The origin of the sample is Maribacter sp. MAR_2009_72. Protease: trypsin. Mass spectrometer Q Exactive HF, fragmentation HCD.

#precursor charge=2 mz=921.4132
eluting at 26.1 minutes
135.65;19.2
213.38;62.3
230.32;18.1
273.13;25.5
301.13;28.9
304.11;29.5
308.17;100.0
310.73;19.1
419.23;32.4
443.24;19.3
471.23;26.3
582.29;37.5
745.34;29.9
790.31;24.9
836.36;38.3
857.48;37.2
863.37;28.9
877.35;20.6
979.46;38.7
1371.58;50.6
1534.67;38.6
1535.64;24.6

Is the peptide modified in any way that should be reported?
None to report.

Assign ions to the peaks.
273.13 [HY-CO internal], 301.13 [HY internal], 308.17 [b3], 419.23 [y4], 443.24 [a4], 471.23 [b4], 582.29 [y5], 745.34 [y6], 836.36 [y13(2+)], 863.37 [b7], 979.46 [y8], 1371.58 [y11], 1534.67 [y12]

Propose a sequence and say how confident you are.
VAHYYDNPHYYSGQK
Confidence: 0.99

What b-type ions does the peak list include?
b3, b4 and b7.